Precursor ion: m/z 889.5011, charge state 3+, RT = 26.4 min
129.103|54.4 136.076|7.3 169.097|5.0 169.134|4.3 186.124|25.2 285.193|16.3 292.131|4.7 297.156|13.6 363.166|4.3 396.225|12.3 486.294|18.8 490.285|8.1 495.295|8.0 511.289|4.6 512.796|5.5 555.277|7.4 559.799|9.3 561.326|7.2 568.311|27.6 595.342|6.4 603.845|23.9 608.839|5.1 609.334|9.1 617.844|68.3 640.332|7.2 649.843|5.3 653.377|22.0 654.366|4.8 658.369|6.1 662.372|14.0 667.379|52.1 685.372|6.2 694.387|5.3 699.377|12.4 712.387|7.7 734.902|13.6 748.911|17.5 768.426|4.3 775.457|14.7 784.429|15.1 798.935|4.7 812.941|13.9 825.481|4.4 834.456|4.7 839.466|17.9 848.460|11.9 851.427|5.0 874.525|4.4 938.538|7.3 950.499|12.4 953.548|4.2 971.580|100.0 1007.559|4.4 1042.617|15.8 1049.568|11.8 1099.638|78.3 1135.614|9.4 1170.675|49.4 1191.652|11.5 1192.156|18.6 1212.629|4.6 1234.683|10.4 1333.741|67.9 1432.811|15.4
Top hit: VGKPEEKAPAQVVYAGAPVITATEIK (firm, 99%)
Formula: C121H200N30O37; Precursor error: +4.6 ppm; Intensity explained: 83%; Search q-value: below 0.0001; Source protein: Phosphoenolpyruvate synthase (ppsA, Q6LY97); Protein positions: 442-467; Neutral mass: 2665.481 Da; Stretches of unproven order: V1-K3, P4-E5, P9-A10, T23-K26
Peaks accounted for:
- y4, 490.285
- y5 +A, 561.326
- y6 +T, 662.372
- y7 +I, 775.457
- y8 +V, 874.525
- y9 +P, 971.580
- y9^2, 486.294
- y10 +A, 1042.617
- y11 +G, 1099.638
- y12 +A, 1170.675
- y14 +VY, 1432.811
- y23^2, 1191.652
- b3 +VGK, 285.193
- b5 +PE, 511.289
- b6 +E, 640.332
- b7 +K, 768.426
- b8 +A, 839.466
- b10 +PA, 1007.559
- b11 +Q, 1135.614
- b11^2, 568.311
- b12 +V, 1234.683
- b12^2, 617.844
- b13 +V, 1333.741
- b13^2, 667.379
- b14^2 +Y, 748.911
- b15^2 +A, 784.429
- b16^2 +G, 812.941
- b17^2 +A, 848.460
- b11-17^2, 559.799
- b12-18^2, 608.839
- b12-17^2, 609.334
- b13-18^2, 658.369
- a2, 129.103
- int AP, 169.097
- int GK, 186.124
- int YAG, 292.131
- int PAQ, 297.156
- int YAGA, 363.166
- int PAQV, 396.225
- int PAQVV, 495.295
- int PEEKA, 555.277
- imm(Y), 136.076
- y23^2 iso1, 1192.156

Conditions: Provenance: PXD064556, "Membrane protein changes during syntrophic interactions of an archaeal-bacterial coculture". Species listed for the study: Nitratidesulfovibrio vulgaris str. Hildenborough and Methanococcus maripaludis S2. Sample details: treatment: monoculture; material: whole cells; medium: CCMA medium, anaerobic, 37 °C; time: stationary phase. Digestion enzyme: trypsin. Which instrument and fragmentation? Orbitrap Exploris 480 and HCD.